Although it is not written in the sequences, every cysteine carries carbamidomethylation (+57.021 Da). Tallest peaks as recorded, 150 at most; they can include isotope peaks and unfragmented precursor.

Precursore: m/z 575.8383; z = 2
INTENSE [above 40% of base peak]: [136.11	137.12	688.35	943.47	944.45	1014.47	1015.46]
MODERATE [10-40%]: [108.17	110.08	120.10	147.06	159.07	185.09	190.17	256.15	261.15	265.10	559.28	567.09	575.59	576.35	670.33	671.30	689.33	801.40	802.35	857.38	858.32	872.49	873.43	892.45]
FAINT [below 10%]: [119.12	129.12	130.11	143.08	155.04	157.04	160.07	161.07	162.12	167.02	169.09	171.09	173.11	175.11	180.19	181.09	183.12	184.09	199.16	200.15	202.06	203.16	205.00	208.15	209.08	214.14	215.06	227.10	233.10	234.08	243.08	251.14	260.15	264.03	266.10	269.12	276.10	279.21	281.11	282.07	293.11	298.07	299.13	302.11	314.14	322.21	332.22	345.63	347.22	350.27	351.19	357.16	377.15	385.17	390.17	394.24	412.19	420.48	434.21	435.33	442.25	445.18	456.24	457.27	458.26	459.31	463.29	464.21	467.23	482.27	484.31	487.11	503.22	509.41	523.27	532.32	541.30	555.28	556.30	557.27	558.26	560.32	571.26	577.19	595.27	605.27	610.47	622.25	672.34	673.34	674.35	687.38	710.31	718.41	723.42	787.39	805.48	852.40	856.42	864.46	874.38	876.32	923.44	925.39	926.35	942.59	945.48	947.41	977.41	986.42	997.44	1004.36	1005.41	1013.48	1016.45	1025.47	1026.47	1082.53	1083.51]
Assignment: K[Label:13C(6)15N(2)]AAALEFLNR[Label:13C(6)15N(4)] (99%)
PTMs: a heavy SILAC label on K1 and a heavy SILAC label on R10
Theoretical neutral mass: 1149.6625 Da
Precursor error: -0.4 ppm
Bond coverage: 9 of 9
Order not fixed by the main ion series: none
Annotated peaks: immonium F (120.10); a2 (180.19); y1 (185.09); b2-H2O (190.17); b2 (208.15); a3 (251.14); b3-H2O (261.15); b3 (279.21); y2-H2O (281.11); y2 (299.13); a4 (322.21); b4-H2O (332.22); b4 (350.27); b4+i (351.19); y3-H2O (394.24); y3 (412.19); b5 (463.29); y4-H2O (541.30); y4 (559.28); y4+i (560.32); precursor-H2O^2 (567.09); y5-H2O (670.33); y5 (688.35); y5+i (689.33); y6 (801.40); y6+i (802.35); b8 (852.40); y7 (872.49); y7+i (873.43); y8 (943.47); y8+i (944.45); y9 (1014.47); y9+i (1015.46)

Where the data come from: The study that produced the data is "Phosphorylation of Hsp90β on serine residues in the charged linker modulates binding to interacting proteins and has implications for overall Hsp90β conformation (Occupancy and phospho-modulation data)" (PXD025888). The biological material was derived from Homo sapiens. Acquired on Orbitrap Fusion. Expect fragment mass errors of up to 0.5 m/z.